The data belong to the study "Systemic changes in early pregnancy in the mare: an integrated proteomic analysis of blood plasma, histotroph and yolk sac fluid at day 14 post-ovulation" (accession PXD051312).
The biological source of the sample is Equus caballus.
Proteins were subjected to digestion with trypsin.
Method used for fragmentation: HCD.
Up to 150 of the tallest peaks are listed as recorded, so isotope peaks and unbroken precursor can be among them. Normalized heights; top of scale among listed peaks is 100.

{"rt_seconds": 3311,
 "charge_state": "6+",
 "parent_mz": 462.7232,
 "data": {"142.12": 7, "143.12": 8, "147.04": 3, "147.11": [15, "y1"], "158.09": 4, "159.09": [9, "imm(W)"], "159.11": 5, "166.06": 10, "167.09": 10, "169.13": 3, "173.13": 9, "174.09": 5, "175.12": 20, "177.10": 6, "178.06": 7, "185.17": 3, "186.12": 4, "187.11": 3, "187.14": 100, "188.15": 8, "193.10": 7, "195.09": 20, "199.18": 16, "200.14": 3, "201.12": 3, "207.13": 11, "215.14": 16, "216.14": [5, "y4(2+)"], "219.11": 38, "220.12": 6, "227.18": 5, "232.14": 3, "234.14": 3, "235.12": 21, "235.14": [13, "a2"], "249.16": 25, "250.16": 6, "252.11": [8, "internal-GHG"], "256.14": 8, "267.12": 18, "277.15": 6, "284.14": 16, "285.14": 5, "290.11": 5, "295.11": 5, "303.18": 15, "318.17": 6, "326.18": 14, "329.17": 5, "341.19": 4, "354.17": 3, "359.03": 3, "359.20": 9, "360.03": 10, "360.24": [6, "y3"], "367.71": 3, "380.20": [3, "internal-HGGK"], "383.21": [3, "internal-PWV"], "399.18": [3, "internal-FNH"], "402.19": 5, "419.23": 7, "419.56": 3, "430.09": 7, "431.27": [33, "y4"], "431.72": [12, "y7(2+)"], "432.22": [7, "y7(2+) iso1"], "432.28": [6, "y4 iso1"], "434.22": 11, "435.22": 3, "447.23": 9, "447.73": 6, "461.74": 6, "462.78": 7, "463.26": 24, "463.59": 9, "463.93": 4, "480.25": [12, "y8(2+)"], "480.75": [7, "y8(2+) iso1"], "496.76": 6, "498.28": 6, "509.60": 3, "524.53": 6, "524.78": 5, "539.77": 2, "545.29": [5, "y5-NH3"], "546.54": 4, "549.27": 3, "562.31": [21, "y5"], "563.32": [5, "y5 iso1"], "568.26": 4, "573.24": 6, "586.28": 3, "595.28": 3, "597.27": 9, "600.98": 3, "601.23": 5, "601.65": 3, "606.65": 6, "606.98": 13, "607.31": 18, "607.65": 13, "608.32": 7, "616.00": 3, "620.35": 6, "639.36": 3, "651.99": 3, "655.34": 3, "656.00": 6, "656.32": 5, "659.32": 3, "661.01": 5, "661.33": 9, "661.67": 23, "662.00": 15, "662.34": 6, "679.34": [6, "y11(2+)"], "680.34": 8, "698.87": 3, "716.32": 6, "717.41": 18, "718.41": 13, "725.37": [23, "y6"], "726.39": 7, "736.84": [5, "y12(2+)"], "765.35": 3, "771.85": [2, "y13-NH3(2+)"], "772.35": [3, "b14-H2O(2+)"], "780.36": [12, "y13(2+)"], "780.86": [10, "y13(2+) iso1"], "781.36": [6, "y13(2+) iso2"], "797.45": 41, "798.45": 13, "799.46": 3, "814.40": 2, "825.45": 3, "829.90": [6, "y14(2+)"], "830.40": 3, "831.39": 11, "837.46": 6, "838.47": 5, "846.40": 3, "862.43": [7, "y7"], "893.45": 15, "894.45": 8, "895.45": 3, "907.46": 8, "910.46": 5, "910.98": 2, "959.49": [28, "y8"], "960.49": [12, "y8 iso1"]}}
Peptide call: VYMGHGGKPWVSDFNHPHYMAGRK (90%)
Mods: none
Precursor mass error: -1.9 ppm
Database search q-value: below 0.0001
Measured neutral mass: 2770.296 Da
Order taken from the database: V1-W10, F14-H16, G22-R23